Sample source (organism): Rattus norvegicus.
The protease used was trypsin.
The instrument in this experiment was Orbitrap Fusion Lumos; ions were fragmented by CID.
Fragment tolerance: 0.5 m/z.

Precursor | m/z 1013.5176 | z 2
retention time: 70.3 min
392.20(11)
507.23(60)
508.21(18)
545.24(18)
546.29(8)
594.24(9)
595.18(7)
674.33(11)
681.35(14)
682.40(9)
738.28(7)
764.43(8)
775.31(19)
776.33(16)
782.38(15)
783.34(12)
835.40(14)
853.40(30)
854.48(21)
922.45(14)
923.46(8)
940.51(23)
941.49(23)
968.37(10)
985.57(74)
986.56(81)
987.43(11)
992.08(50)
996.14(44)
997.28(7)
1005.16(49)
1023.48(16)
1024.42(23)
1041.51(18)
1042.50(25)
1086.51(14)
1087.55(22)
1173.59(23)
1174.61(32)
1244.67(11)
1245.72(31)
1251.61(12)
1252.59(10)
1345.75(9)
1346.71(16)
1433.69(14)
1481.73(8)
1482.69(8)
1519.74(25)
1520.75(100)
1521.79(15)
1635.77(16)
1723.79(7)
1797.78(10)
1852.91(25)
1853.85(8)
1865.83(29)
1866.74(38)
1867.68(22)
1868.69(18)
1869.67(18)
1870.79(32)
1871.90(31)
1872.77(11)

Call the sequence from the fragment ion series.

The neutral mass of the precursor (m/z 1013.5176, 2+) is 2025.021 Da.

y ions read from the C-terminal end; the starting point is water plus a proton (19.018):
y ion 545.24: +526.22 = a gap, left open
y ion 674.33: +129.09 = E
y ion 775.31: +100.98 = T
y ion 985.57: +210.26 = a gap that could be L/I + P
y ion 1086.51: +100.94 = T
y ion 1173.59: +87.08 = S
y ion 1244.67: +71.08 = A
y ion 1345.75: +101.08 = T
y ion 1519.74: +173.99 = maybe S + S
MH+ - last y ion: 506.29 = a gap that could be A + M, or D + S, or T + T, after taking off the terminal +304.21

b ladder, read from the N-terminal end, beginning with a proton (1.007):
b1 392.20: +391.19 = S with the terminal +304.21
b2 507.23: +115.03 = D
b3 594.24: +87.01 = S
b4 681.35: +87.11 = S
b5 782.38: +101.03 = T
b6 853.40: +71.02 = A
b7 940.51: +87.11 = S
b8 1041.51: +101.00 = T
b10 1251.61: +210.10 = a gap that could be L/I + P
b12 1481.73: +230.12 = a gap that could be D + D, or E + T, or M + V
Difference between MH+ less water and the last b ion: 526.29 = a gap, left open

These singly charged ions give only part of the sequence: (tmtpro)-SDSSTAST[gap 210.10]TE[gap 526.22].

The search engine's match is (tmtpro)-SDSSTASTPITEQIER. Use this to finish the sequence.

PI weighs 210.137, for the gap of 210.10.
QIER weighs 526.286, for the gap of 526.22.
Its calculated mass is 2025.019 Da, and the precursor gives 2025.021.

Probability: 99%
Peak assignments:
545.24 y4
674.33 y5
775.31 y6
985.57 y8
1086.51 y9
1173.59 y10
1244.67 y11
1345.75 y12
1519.74 y14
392.20 b1
507.23 b2
594.24 b3
681.35 b4
782.38 b5
853.40 b6
940.51 b7
1041.51 b8
1251.61 b10
1481.73 b12
764.43 b5-H2O
835.40 b6-H2O
922.45 b7-H2O
1023.48 b8-H2O
508.21 b2+i
546.29 y4+i
1252.59 b10+i
1482.69 b12+i